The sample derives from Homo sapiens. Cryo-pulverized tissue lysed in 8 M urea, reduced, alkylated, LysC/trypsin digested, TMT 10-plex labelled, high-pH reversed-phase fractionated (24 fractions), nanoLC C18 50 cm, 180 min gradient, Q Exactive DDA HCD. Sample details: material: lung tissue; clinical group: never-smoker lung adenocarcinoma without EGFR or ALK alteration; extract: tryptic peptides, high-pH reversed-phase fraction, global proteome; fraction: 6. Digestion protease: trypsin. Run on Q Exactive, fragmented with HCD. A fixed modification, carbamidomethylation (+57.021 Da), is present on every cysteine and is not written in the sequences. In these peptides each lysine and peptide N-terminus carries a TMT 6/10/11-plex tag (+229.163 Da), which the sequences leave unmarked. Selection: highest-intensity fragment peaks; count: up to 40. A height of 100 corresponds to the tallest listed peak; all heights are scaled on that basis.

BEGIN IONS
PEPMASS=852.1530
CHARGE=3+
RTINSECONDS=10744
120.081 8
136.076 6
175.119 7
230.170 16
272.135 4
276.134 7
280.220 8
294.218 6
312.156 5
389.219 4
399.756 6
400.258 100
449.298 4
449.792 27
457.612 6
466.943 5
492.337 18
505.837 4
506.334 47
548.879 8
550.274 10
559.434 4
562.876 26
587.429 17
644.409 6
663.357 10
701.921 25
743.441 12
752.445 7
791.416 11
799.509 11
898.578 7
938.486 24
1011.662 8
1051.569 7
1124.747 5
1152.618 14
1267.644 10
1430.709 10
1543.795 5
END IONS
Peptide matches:
- KPDVLLYDTIFQIFNNR (prob. 99%)
PTMs: only the fixed ones | Precursor error: +0.4 ppm | Explained intensity: 89% | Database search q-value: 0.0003 | Observed mass: 2553.437 Da | Order taken from the database: P2-D3, F14-N16
Fragment matches: immonium F 120.08; immonium Y 136.08; y1 175.12; tag ion 230.17; y2-NH3 272.14; int(FQ) 276.13; b1^2 294.22; int(PDV) 312.16; int(IFQ) 389.22; b3^2 400.26; b4^2 449.79; b5^2 506.33; y4 550.27; a1 559.43; b6^2 562.88; b1 587.43; b7^2 644.41; y5 663.36; b8^2 701.92; b9-H2O^2 743.44; b9^2 752.45; y6 791.42; b3 799.51; b4 898.58; y7 938.49; b5 1011.66; y8 1051.57; b6 1124.75; y9 1152.62; y10 1267.64; y11 1430.71; y12 1543.80